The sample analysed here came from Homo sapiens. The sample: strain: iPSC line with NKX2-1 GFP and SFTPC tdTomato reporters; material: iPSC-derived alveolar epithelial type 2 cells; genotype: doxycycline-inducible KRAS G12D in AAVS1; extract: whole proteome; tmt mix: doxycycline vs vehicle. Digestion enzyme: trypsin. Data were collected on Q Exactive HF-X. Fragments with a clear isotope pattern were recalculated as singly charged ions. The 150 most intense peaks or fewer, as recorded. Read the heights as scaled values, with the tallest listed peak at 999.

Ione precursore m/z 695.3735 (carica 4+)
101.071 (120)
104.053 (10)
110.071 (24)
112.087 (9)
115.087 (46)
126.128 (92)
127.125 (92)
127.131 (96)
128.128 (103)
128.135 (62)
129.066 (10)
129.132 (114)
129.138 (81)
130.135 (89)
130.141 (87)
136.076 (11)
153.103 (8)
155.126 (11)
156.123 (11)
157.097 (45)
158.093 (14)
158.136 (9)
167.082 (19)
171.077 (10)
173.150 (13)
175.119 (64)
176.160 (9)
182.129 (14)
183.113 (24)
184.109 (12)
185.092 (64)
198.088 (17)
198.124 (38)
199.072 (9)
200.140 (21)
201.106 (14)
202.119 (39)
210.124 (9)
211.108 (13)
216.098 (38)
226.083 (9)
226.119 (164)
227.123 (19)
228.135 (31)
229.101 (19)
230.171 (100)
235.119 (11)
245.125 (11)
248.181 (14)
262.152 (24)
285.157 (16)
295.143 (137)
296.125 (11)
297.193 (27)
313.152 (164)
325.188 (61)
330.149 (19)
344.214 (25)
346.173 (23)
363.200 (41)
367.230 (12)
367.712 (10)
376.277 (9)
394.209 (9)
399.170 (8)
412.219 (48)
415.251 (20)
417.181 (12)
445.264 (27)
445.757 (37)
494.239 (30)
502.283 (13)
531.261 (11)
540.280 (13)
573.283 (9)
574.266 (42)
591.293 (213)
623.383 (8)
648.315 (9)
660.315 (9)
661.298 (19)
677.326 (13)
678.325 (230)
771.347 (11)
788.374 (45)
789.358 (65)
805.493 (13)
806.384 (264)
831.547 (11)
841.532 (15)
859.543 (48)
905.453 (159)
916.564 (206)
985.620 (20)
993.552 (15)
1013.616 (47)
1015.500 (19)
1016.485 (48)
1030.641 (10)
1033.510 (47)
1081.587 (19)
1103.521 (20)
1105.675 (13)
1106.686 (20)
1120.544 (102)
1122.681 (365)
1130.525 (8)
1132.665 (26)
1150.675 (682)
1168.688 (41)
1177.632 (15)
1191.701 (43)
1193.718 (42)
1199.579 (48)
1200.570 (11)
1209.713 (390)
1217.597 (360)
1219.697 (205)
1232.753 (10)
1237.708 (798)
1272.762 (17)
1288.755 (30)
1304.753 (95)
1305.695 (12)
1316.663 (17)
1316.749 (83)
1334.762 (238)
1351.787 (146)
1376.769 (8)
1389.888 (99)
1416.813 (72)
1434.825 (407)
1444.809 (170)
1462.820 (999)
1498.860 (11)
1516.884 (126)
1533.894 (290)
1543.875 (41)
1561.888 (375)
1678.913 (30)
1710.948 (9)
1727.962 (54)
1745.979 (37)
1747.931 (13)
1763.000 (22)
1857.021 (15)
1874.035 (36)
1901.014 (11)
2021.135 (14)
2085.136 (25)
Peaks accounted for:
  175.119 y1+
  262.152 y2+
  363.200 y3+
  494.239 y4+
  591.293 y5+
  678.325 y6+
  806.384 y7+
  905.453 y8+
  1033.510 y9+
  1120.544 y10+
  1217.597 y11+
  1316.663 y12+
  344.214 b1+
  415.251 b2+
  502.283 b3+
  859.543 b4+
  916.564 b5+
  1013.616 b6+
  1150.675 b7+
  1237.708 b8+
  1334.762 b9+
  1462.820 b10+
  1561.888 b11+
  1745.979 b13+
  1874.035 b14+
  158.093 y1-NH3+
  245.125 y2-NH3+
  346.173 y3-NH3+
  573.283 y5-H2O+
  574.266 y5-NH3+
  660.315 y6-H2O+
  661.298 y6-NH3+
  788.374 y7-H2O+
  789.358 y7-NH3+
  1015.500 y9-H2O+
  1016.485 y9-NH3+
  1103.521 y10-NH3+
  1199.579 y11-H2O+
  841.532 b4-H2O+
  1132.665 b7-H2O+
  1219.697 b8-H2O+
  1316.749 b9-H2O+
  1444.809 b10-H2O+
  1543.875 b11-H2O+
  1727.962 b13-H2O+
  1857.021 b14-NH3+
  831.547 a4+
  985.620 a6+
  1122.681 a7+
  1209.713 a8+
  1434.825 a10+
  1533.894 a11+
  157.097 internal SP-CO
  167.082 internal SP-H2O
  185.092 internal SP
  198.088 internal SQ-H2O
  198.124 internal PQ-CO
  200.140 internal QV-CO
  201.106 internal PM-CO
  216.098 internal SQ
  226.119 internal PQ
  228.135 internal QV
  229.101 internal PM
  235.119 internal PH
  295.143 internal SPQ-H2O
  313.152 internal SPQ
  325.188 internal PQV
  330.149 internal PMT
  412.219 internal SPQV
  417.181 internal SPMT
  540.280 internal PSQVQ
  101.071 imm. Q
  104.053 imm. M
  110.071 imm. H
  112.087 imm. R-NH3
  230.171 intact tag
  126.128 reporter ion
  127.125 reporter ion
  127.131 reporter ion
  128.128 reporter ion
  128.135 reporter ion
  129.132 reporter ion
  129.138 reporter ion
  130.135 reporter ion
  130.141 reporter ion
  227.123 internal PQ M+1
First choice: [+229.1629]-NASK[+229.1629]GPHSPQVPSQVQSPMTSR - confident
Monoisotopic mass: 2777.4648 Da; Mass error: +0.0 ppm; Explained intensity: 86%; Organism: Homo sapiens